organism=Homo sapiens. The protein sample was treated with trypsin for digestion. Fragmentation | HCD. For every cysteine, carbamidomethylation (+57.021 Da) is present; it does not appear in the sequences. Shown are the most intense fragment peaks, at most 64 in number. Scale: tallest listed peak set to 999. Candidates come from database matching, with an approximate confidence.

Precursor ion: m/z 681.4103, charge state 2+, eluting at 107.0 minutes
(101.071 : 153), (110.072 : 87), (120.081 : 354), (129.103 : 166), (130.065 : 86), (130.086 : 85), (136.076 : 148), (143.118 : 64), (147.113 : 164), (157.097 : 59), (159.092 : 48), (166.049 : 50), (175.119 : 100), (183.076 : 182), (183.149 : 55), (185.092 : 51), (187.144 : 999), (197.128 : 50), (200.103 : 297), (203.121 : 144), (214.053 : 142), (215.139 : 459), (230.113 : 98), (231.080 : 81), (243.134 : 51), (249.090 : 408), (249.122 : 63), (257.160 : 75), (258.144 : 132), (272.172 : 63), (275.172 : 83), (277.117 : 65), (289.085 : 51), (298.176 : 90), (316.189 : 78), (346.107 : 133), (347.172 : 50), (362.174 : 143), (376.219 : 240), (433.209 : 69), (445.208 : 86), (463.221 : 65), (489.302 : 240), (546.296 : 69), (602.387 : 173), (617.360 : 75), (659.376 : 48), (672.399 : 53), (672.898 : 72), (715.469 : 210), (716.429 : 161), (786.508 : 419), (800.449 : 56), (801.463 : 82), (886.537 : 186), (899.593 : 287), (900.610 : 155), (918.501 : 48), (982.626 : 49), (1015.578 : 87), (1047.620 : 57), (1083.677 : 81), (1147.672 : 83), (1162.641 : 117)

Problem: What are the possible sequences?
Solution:
1. TLTM(ox)IALILTQK, probability 99%

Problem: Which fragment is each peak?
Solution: Q immonium = 101.07; y1-H2O = 129.10; y1-NH3 = 130.09; y1 = 147.11; a2 = 187.14; b2-H2O = 197.13; b2 = 215.14; internal-TQ = 230.11; internal-TM(ox)-H2O = 231.08; internal-TM(ox) = 249.09; y2-H2O = 257.16; y2-NH3 = 258.14; y2 = 275.17; b3-H2O = 298.18; b3 = 316.19; internal-LTM(ox) = 362.17; y3 = 376.22; internal-TM(ox)IA = 433.21; b4-H2O = 445.21; b4 = 463.22; y4 = 489.30; y5 = 602.39; precursor-H2O²⁺ = 672.40; precursor-NH3²⁺ = 672.90; y6 = 715.47; y7 = 786.51; y8 = 899.59; y9-CH4SO = 982.63; y10-CH4SO = 1083.68; y10 = 1147.67

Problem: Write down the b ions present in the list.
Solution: b2, b3 and b4.

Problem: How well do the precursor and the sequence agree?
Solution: Compared with the calculated m/z (681.4073), the error amounts to +4.5 ppm.